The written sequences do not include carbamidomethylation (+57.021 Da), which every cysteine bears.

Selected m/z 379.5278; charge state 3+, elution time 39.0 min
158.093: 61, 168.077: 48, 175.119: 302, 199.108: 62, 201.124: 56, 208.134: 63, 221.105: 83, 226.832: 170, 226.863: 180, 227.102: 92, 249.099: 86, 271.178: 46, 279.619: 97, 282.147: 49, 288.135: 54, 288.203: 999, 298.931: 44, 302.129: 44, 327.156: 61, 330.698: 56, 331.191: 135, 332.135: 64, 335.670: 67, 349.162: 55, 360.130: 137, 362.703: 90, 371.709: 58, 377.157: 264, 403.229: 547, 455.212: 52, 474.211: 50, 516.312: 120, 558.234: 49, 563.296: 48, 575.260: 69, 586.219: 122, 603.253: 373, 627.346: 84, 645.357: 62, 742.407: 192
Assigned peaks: 158.093 -> y1-NH3, 175.119 -> y1, 199.108 -> int(PE-CO), 227.102 -> int(PE), 271.178 -> y2-NH3, 288.203 -> y2, 302.129 -> b5-H2O^2, 362.703 -> y6-H2O^2, 371.709 -> y6^2, 377.157 -> b3-H2O, 403.229 -> y3, 455.212 -> int(PELD), 474.211 -> b4-H2O, 516.312 -> y4, 603.253 -> b5-H2O, 627.346 -> y5-H2O, 645.357 -> y5, 742.407 -> y6
Shortlist:
1. EQHPELDIR | 99%
PTMs: none; Molecular formula: C48H77N15O17; Theoretical neutral mass: 1135.5622 Da; Error: -0.5 ppm; Matched intensity: 66%; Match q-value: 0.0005; Neutral mass: 1135.562 Da; Residues whose order the peaks leave open: E1-H3

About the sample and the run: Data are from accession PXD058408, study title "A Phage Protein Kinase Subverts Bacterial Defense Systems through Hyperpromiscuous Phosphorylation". Sample source (organism): Escherichia coli. Sample details: material: cells. For digestion, trypsin was used. Note that fragmentation was by HCD.